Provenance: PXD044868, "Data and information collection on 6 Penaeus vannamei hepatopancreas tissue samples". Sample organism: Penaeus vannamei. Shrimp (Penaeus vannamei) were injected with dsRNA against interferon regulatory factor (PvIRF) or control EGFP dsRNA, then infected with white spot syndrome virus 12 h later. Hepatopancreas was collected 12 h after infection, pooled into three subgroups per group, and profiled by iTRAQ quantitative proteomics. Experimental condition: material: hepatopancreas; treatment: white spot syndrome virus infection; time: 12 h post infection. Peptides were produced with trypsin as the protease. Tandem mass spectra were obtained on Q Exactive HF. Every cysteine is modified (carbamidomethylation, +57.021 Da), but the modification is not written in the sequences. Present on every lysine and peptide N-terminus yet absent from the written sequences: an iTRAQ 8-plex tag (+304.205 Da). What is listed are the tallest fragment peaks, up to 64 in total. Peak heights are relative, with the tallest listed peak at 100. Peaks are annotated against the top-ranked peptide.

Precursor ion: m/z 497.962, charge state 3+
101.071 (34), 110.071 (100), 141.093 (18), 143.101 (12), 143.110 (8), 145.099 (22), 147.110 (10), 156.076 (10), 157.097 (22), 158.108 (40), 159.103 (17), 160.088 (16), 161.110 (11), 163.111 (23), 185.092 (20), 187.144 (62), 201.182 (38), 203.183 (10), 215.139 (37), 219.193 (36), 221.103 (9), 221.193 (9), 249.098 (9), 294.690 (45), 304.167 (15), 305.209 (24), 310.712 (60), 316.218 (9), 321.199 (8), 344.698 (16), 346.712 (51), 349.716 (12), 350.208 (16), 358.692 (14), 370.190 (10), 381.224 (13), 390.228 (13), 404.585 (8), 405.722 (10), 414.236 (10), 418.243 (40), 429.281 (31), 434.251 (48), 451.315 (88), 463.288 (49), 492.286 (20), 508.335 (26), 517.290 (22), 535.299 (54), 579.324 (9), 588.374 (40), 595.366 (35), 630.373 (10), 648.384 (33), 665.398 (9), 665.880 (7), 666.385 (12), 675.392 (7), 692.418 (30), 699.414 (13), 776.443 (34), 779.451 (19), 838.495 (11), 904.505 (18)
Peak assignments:
| m/z | ion |
|---|---|
| 110.071 | H immonium |
| 451.315 | y1 |
| 535.299 | b2 |
| 434.251 | b1 |
| 294.690 | y2^2+ |
| 588.374 | y2 |
| 101.071 | Q immonium |
| 776.443 | b4 |
| 648.384 | b3 |
| 305.209 | whole tag |
| 517.290 | b2-H2O |
| 492.286 | precursor-NH3^3+ |
| 904.505 | b5 |
| 350.208 | y3-NH3^2+ |
| 699.414 | y3-NH3 |
| 414.236 | y4-NH3^2+ |
| 630.373 | b3-H2O |
Top hit: ETLQQHK
Estimated confidence: almost certain
Lower-ranked matches: -
PTMs: only the fixed ones
Molecular formula: C51[13C]14H110N18[15N]2O19
Intensity explained: 39%
Backbone bonds with an ion: 6 of 6
Precursor neutral mass: 1490.864 Da
Order taken from the database: none